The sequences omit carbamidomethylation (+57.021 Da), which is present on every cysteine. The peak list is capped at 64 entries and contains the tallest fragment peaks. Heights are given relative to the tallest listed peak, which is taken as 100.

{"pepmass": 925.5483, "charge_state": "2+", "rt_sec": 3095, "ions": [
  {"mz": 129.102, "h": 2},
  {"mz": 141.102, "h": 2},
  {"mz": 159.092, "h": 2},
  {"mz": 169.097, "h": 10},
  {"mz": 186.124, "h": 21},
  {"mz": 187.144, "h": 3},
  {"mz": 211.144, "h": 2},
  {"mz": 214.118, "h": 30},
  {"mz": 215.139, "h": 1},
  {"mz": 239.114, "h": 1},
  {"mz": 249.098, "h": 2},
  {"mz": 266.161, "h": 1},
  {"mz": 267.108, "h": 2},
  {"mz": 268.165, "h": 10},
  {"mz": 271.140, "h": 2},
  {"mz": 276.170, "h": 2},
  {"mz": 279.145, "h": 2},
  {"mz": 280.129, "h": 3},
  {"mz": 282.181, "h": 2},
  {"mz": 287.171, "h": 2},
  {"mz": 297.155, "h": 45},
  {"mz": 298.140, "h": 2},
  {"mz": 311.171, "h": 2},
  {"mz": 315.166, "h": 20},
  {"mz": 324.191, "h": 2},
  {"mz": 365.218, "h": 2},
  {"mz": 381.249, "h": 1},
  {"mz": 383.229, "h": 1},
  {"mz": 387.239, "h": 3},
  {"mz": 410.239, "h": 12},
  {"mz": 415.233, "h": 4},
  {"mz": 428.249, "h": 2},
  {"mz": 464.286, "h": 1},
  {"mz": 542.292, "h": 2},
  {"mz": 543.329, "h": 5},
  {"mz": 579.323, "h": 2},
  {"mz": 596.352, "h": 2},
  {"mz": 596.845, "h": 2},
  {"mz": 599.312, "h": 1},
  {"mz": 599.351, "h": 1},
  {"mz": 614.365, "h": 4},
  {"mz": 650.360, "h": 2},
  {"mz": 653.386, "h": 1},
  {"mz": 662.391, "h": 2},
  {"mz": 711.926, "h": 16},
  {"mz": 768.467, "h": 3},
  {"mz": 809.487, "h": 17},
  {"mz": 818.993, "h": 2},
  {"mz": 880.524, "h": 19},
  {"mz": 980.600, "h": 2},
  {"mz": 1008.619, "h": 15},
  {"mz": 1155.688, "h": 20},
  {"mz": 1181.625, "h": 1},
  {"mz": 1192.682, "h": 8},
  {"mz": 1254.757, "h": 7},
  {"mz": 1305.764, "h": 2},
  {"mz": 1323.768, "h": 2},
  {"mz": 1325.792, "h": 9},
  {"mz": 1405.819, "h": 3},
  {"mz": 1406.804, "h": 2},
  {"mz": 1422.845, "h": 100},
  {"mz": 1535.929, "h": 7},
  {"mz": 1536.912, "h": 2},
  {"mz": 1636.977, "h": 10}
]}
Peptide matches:
#1 NVTLPAVFKAPIRPDIV (prob. 0.99)
Formula: C87H144N22O22
Calculated mass: 1849.0826 Da
Precursor mass error: -0.3 ppm
Share of listed intensity explained: 88%
Protein: Large ribosomal subunit protein uL4 (RPL4, P36578)
Location: 21-37
Observed mass: 1849.082 Da
Residues whose order the peaks leave open: N1-V2, P11-I12, R13-V17
Assigned peaks:
- 141.10: internal-PA-CO
- 169.10: internal-PA
- 186.12: a2
- 187.14: internal-TL-CO
- 211.14: internal-LP
- 214.12: b2
- 215.14: internal-TL
- 268.17: internal-PAV
- 276.17: internal-FK
- 282.18: internal-LPA
- 287.17: a3
- 297.16: b3-H2O
- 298.14: b3-NH3
- 315.17: b3
- 381.25: internal-LPAV
- 383.23: internal-TLPA
- 410.24: b4-H2O
- 415.23: internal-PAVF
- 428.25: b4
- 543.33: internal-PAVFK
- 579.32: internal-PIRPD
- 599.35: y5
- 614.37: internal-PAVFKA
- 711.93: y13²⁺
- 768.47: y14²⁺
- 809.49: y7
- 818.99: y15²⁺
- 880.52: y8
- 1008.62: y9
- 1155.69: y10
- 1254.76: y11
- 1325.79: y12
- 1405.82: y13-NH3
- 1422.85: y13
- 1535.93: y14
- 1636.98: y15

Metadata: Sample: Homo sapiens. Peptide fragmentation: HCD.